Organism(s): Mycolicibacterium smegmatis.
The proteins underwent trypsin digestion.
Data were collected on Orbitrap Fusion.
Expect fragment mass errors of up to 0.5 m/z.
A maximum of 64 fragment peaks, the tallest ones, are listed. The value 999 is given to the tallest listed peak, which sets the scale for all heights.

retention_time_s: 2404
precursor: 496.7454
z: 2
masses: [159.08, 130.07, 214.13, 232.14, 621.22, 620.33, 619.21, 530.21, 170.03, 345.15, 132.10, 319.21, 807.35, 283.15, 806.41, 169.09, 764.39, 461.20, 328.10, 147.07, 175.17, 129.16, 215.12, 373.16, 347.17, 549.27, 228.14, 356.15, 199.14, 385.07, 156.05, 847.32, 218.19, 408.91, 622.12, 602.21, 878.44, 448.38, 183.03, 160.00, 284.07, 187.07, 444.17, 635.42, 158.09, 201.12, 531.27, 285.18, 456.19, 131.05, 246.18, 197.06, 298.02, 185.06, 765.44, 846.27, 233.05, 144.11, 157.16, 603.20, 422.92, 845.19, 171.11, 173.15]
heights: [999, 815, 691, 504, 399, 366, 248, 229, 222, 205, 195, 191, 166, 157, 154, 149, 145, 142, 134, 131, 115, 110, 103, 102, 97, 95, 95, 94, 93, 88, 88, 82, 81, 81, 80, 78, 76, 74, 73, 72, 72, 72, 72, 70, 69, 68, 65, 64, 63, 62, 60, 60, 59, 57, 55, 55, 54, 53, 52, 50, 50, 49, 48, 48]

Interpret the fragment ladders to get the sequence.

Given a precursor m/z of 496.7454 and a charge of 2+, the neutral mass equals 991.476 Da.

The y ladder begins at 19.018 (water plus a proton) and is read from the C-terminus:
y1 147.07: +128.05 = K/Q
y2 218.19: +71.12 = A
y3 319.21: +101.02 = T
y4 448.38: +129.17 = E
y5 549.27: +100.89 = T
y6 620.33: +71.06 = A
y7 806.41: +186.08 = W
Remainder from the last y ion to MH+: 186.07 = W

From the N-terminus, the b series, with one proton (1.007) as its origin:
b2 373.16: +372.15 = a gap consistent with W + W
b3 444.17: +71.01 = A
b 846.27: +402.10 = an open gap
From the last b ion to the whole peptide (MH+ - H2O): 128.20 = K/Q

The peptide assignment is WWATETAK, for which the calculated mass is 991.476 Da. The mass differences alone cannot distinguish K from Q.

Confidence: 99%
What each peak is: 130.07 y1-NH3; 620.33 y6; 345.15 a2; 319.21 y3; 806.41 y7; 147.07 y1; 129.16 y1-H2O; 373.16 b2; 549.27 y5; 356.15 b2-NH3; 218.19 y2; 448.38 y4; 444.17 b3; 201.12 y2-NH3; 846.27 b7